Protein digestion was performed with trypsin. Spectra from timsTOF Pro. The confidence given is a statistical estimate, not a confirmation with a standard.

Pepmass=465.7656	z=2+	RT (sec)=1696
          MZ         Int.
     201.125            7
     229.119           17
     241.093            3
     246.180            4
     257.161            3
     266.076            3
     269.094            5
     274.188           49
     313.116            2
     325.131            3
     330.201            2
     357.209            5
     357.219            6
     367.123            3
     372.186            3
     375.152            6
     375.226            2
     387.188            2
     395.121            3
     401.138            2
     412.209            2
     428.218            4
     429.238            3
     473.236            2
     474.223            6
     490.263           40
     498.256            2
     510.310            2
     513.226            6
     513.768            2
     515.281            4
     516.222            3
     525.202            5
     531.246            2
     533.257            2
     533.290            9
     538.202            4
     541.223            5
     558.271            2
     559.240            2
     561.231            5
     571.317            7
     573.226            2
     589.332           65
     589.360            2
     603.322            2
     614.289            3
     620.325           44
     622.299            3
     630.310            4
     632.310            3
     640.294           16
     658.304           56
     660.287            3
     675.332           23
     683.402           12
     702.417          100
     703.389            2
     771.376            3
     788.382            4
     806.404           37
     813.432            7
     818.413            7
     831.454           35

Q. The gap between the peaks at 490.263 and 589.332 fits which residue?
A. The residue mass of valine (V) is 99.068, which matches the gap of 99.069.

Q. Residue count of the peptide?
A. Its length is 8 residues.

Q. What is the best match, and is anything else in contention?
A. {"VELVTDVR": "near certain, 99%"}

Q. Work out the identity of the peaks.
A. 201.125 is a2, 229.119 is b2, 257.161 is y2-NH3, 274.188 is y2, 372.186 is y3-NH3, 429.238 is int LVTD, 473.236 is y4-NH3, 490.263 is y4, 571.317 is y5-H2O, 589.332 is y5, 702.417 is y6, 831.454 is y7

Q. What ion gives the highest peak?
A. That's y6 at m/z 702.417, in other words the last 6 residues (LVTDVR), charge 1+.

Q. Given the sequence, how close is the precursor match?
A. theoretical_mz=465.7664; error=-1.7 ppm.